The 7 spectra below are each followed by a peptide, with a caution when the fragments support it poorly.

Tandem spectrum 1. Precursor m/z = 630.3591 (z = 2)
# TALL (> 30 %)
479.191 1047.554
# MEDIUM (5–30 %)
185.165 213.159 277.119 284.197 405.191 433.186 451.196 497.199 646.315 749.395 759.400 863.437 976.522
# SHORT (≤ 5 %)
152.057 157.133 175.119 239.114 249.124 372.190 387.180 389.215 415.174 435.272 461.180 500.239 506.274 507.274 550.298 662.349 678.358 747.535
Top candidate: IVALNAQN(deam)FLR (fairly confident)
What each peak is: y1 at 175.119; a2 at 185.165; b2 at 213.159; b3 at 284.197; y3 at 435.272; y4 at 550.298; y5 at 678.358; y6 at 749.395; y7 at 863.437; y8 at 976.522; y9 at 1047.554

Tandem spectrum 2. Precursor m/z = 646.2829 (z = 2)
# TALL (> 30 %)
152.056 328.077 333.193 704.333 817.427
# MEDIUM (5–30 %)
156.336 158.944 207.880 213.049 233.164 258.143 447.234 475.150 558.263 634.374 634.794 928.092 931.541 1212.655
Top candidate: DN(-nh3)DFLEQNWK (leaning)
What each peak is: b2 at 213.049; b3 at 328.077; y2 at 333.193; y3 at 447.234; b4 at 475.150; y4-NH3 at 558.263; y5 at 704.333; y6 at 817.427

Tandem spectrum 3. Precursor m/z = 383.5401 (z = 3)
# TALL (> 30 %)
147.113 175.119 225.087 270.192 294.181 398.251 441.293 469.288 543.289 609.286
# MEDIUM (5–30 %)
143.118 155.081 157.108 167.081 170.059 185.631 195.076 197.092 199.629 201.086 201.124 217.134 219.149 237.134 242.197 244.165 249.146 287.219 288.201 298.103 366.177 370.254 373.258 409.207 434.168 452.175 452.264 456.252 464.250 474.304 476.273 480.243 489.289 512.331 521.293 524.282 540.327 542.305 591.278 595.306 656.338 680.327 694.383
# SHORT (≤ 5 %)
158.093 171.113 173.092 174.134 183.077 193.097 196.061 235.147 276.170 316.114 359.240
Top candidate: RIQAAEADFK (confident)
What each peak is: y1 at 147.113; internal AE-CO at 173.092; internal AE-H2O at 183.077; b3++ at 199.629; internal AE at 201.086; b4++ at 235.147; a2 at 242.197; b2 at 270.192; y2-H2O at 276.170; y2 at 294.181; internal EAD-H2O at 298.103; internal EAD at 316.114; a3 at 370.254; b3 at 398.251; y3 at 409.207; a4 at 441.293; b4-NH3 at 452.264; b4 at 469.288; y4 at 480.243; a5 at 512.331; b5 at 540.327; y5-H2O at 591.278; y5 at 609.286; y6 at 680.327

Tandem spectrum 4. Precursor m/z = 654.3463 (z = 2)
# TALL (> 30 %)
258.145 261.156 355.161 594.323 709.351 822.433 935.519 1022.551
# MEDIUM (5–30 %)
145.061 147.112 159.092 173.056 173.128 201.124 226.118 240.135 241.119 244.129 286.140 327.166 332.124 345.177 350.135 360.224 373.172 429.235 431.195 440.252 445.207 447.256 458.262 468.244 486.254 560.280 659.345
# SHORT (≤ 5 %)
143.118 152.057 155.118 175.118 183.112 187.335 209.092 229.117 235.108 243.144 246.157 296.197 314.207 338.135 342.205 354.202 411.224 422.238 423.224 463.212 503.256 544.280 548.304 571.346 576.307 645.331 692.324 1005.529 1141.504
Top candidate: N(deam)GISLIDFSVNK (confident)
What each peak is: a2 at 145.061; y1 at 147.112; b2 at 173.056; internal IS-CO at 173.128; internal IS-H2O at 183.112; internal IS at 201.124; internal ID at 229.117; internal FS at 235.108; y2-H2O at 243.144; y2-NH3 at 244.129; a3 at 258.145; y2 at 261.156; b3 at 286.140; internal ISL-H2O at 296.197; internal ISL at 314.207; internal DFS-H2O at 332.124; internal LID at 342.205; a4 at 345.177; internal DFS at 350.135; b4-H2O at 355.161; y3 at 360.224; b4 at 373.172; internal SLID at 429.235; y4 at 447.256; a5 at 458.262; b5-H2O at 468.244; b5 at 486.254; y5 at 594.323; y6-NH3 at 692.324; y6 at 709.351; y7 at 822.433; y8 at 935.519; y9-NH3 at 1005.529; y9 at 1022.551

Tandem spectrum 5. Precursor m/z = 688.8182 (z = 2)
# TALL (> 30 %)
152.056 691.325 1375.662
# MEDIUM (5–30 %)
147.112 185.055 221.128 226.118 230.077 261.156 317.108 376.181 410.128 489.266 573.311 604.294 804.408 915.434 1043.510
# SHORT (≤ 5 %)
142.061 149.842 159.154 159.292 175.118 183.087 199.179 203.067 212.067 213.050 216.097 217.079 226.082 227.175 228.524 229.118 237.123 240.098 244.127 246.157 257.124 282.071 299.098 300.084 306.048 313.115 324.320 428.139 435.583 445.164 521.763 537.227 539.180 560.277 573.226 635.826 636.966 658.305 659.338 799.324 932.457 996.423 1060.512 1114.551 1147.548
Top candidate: NN(deam)SQQLSDLDNK (tentative); alternatively N(deam)NSQQLSDLDNK (tentative)
Positional isomers that this scan does not fully resolve.
What each peak is (first sequence): y1 at 147.112; internal N(deam)S-H2O at 185.055; internal N(deam)S at 203.067; b2-H2O at 212.067; b2-NH3 at 213.050; internal SQ at 216.097; internal DL at 229.118; b2 at 230.077; y2-NH3 at 244.127; internal QQ at 257.124; y2 at 261.156; b3-H2O at 299.098; b3-NH3 at 300.084; b3 at 317.108; y3 at 376.181; b4-NH3 at 428.139; b4 at 445.164; y4 at 489.266; y9-H2O++ at 521.763; b5 at 573.226; y5 at 604.294; y6 at 691.325; y7 at 804.408; y8-NH3 at 915.434; y8 at 932.457; y9-NH3 at 1043.510; y9 at 1060.512; y10 at 1147.548

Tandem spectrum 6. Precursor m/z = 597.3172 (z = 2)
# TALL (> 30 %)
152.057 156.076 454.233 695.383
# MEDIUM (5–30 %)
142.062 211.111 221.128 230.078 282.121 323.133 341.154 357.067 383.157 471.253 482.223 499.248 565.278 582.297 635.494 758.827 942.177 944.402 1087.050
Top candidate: LGDNVIQINAH (confident)
What each peak is: y1 at 156.076; internal DN at 230.078; y3 at 341.154; b4-NH3 at 383.157; y4 at 454.233; a5 at 471.253; b5-NH3 at 482.223; b5 at 499.248; y5-NH3 at 565.278; y5 at 582.297; y6 at 695.383

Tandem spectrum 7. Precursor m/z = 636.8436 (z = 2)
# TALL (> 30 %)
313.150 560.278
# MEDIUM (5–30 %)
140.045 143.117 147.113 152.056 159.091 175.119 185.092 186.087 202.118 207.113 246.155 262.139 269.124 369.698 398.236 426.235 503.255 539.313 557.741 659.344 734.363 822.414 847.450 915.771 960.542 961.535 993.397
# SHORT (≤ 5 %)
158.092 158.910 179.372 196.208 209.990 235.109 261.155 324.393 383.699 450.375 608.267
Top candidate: (+26)-TGQLLSTAVDNK (fairly confident)
What each peak is: y1 at 147.113; internal GQ-CO at 158.092; b2 at 185.092; internal GQ at 186.087; y2 at 261.155; b3 at 313.150; b4 at 426.235; b5 at 539.313; y7 at 734.363; y8 at 847.450; y9 at 960.542

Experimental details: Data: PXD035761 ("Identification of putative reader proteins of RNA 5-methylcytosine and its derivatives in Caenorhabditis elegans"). Source organism: Caenorhabditis elegans. Whole-worm lysate pulldown with biotinylated modified RNA baits; TCEP reduction, iodoacetamide alkylation, Lys-C/trypsin digestion, C18 desalting; nano RP-LC (50 cm EASY-Spray C18, 4 h gradient) on Q Exactive, DDA top-15 HCD; MaxQuant, iBAQ. Protease used: trypsin. Acquired on Q Exactive. Where isotope peaks gave a fragment's charge, it was converted to its singly charged m/z.